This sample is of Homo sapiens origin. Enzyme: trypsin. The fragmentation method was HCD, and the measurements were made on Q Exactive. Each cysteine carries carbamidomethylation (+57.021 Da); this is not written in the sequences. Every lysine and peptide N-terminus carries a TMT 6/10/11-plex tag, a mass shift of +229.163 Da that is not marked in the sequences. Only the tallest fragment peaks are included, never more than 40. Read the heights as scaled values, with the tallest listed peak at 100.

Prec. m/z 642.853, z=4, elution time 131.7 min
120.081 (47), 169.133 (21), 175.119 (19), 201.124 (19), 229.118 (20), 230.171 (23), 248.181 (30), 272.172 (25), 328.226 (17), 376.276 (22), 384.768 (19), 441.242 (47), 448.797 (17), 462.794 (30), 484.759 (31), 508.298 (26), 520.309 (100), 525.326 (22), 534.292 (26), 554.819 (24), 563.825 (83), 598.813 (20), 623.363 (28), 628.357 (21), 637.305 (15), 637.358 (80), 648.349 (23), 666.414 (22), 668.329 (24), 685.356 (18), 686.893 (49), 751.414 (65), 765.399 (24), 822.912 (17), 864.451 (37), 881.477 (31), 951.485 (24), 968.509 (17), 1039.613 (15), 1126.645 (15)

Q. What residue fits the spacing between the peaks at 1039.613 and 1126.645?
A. A gap of 87.032 fits serine (S), residue mass 87.032.

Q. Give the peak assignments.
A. immonium F = 120.081, y1 = 175.119, int LS = 201.124, int VE = 229.118, intact tag = 230.171, y2 = 272.172, y7²⁺ = 441.242, b6²⁺ = 462.794, y8²⁺ = 484.759, y4-NH3 = 508.298, b7²⁺ = 520.309, y4 = 525.326, y9²⁺ = 534.292, b8-H2O²⁺ = 554.819, b8²⁺ = 563.825, y10²⁺ = 598.813, b9-H2O²⁺ = 628.357, b9²⁺ = 637.358, y11²⁺ = 648.349, b4-NH3 = 666.414, y5-NH3 = 668.329, y5 = 685.356, b10²⁺ = 686.893, b11²⁺ = 751.414, y13²⁺ = 765.399, y14²⁺ = 822.912, y7-NH3 = 864.451, y7 = 881.477, y8-NH3 = 951.485, y8 = 968.509, b7 = 1039.613, b8 = 1126.645

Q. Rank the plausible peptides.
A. RPLSIQDSFVEVSPVCPRPR (prob. 0.99)